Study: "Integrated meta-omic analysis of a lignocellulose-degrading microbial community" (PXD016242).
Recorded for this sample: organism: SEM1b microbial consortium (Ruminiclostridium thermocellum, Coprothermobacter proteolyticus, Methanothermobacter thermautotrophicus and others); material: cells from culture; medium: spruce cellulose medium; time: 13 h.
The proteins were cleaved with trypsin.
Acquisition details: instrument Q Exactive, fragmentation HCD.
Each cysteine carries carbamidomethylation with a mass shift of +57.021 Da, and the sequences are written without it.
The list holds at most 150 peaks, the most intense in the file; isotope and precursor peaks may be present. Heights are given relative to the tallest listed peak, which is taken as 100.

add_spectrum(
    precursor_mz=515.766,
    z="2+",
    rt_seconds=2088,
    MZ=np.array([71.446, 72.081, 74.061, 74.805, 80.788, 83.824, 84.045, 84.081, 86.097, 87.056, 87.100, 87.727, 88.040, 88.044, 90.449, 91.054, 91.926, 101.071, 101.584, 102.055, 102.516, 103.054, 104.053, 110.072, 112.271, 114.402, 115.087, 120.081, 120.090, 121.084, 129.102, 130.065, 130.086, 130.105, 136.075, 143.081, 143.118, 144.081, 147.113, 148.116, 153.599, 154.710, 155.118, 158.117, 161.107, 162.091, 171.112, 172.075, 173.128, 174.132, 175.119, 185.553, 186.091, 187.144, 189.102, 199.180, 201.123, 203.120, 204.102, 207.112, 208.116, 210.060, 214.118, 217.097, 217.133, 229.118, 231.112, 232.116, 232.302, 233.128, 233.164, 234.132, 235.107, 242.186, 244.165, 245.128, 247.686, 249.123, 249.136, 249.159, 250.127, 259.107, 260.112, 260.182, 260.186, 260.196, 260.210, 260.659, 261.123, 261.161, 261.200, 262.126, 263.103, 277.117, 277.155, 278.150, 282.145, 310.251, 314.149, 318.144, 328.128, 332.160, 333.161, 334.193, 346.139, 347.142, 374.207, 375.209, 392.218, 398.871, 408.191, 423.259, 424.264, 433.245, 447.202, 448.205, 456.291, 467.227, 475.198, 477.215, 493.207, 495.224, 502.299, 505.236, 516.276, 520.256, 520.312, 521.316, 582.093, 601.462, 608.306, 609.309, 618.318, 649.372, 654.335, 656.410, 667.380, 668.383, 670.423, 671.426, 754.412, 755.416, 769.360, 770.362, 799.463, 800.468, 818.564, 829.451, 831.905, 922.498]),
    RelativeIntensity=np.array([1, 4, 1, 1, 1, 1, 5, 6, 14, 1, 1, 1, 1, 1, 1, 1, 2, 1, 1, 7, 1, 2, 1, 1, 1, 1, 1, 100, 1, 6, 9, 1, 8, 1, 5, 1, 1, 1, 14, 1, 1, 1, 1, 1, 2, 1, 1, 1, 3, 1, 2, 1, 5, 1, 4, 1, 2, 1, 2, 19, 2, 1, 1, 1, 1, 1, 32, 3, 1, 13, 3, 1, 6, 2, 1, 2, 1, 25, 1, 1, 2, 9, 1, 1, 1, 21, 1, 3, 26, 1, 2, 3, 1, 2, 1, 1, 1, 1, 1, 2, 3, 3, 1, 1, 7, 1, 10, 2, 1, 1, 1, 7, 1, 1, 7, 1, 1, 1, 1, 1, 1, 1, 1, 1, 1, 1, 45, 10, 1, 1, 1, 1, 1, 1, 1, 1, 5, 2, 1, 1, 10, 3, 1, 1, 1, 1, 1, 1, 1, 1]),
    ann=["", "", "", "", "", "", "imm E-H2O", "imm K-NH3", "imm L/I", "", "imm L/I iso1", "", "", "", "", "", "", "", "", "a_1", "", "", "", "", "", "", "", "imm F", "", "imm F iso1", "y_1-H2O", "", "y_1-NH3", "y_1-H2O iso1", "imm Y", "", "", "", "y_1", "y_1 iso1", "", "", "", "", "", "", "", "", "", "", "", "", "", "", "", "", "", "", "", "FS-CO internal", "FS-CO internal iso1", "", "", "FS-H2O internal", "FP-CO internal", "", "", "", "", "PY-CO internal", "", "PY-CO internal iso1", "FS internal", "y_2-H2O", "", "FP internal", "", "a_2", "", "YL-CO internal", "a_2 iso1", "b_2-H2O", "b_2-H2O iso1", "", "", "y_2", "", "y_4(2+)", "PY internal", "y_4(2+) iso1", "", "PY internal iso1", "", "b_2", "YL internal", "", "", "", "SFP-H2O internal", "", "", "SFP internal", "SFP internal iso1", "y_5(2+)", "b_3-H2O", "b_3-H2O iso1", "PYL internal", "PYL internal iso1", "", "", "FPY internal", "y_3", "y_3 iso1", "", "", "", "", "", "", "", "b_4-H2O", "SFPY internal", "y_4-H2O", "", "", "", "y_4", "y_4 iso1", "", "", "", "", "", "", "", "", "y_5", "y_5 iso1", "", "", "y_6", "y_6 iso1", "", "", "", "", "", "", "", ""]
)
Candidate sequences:
- EFSFPYLK | confident
Elemental formula: C52H71N9O13
Calculated mass: 1029.5171 Da
Share of listed intensity explained: 79%
Bonds covered: 6 of 7
Protein: Methyltransferase MtaA/CmuA family (Cthe_2785, A3DJ55)
Protein positions: 215-222
Measured neutral mass: 1029.517 Da
Order not fixed by the main ion series: E1-F2